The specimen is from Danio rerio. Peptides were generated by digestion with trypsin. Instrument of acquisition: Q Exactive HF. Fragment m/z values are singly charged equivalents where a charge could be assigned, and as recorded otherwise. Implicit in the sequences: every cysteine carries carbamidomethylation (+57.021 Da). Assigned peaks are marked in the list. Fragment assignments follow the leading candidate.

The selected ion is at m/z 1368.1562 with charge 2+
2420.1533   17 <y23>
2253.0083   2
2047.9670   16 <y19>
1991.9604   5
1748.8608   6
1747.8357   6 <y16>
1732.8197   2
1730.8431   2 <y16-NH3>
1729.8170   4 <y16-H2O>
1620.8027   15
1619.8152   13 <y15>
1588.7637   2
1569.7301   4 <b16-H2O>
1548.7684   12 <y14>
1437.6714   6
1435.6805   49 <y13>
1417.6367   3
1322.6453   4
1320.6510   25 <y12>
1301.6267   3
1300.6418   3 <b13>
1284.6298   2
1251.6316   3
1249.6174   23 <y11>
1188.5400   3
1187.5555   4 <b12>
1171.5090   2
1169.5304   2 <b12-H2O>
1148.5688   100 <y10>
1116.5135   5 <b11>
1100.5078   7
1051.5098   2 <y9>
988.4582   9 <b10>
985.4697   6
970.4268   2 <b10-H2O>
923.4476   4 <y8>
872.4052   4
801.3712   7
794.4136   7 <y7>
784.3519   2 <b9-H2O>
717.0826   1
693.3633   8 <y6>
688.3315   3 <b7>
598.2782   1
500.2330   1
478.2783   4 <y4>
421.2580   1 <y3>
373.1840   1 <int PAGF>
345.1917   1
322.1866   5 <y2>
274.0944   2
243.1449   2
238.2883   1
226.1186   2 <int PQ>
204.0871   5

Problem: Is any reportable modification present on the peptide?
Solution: The answer is no.

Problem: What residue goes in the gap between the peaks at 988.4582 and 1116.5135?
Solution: The residue mass of glutamine (Q) is 128.0586, which matches the gap of 128.0553.

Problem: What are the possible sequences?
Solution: {"SDLPAGFGGWQAIDATPQETSQGVFR": 0.99}

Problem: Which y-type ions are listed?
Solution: y2, y3, y4, y6, y7, y8, y9, y10, y11, y12, y13, y14, y15, y16, y19 and y23.

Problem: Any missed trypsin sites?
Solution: Missed sites: 0.

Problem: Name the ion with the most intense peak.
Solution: Ion: y10. m/z: 1148.5688. Corresponds to the last 10 residues (PQETSQGVFR), charge 1+.